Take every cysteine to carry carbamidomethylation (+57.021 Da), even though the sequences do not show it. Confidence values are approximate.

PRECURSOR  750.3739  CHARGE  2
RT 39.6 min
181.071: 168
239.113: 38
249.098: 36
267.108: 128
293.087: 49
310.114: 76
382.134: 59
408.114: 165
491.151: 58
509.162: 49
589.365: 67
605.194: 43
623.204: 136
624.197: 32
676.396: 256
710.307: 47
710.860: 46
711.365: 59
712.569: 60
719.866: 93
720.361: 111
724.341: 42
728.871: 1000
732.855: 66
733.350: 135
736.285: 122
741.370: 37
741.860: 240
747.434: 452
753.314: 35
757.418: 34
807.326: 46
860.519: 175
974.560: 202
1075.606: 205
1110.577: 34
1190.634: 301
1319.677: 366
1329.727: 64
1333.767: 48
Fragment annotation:
  181.071 b1
  310.114 b2
  589.365 y5
  623.204 b5-NH3
  676.396 y6
  736.285 b6-NH3
  741.370 parent-H2O++
  741.860 parent-NH3++
  747.434 y7
  753.314 b6
  807.326 b7-NH3
  860.519 y8
  974.560 y9
  1075.606 y10
  1190.634 y11
  1319.677 y12
Top candidate: [+43.0058]-HEDTNLASSTIIR
Match confidence: 50%
Next best: [+43.0058]-HEDTNLASSTLLR (50%)
Mass alone cannot separate the I and L versions.
Measured neutral mass: 1498.733 Da

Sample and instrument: Derived from Homo sapiens. Sample details: strain: BT-474; material: cultured breast cancer cells; extract: full proteome, hydrophilic strong anion exchange fractionation; fraction: 8. Digested with trypsin. Peptide fragmentation: HCD.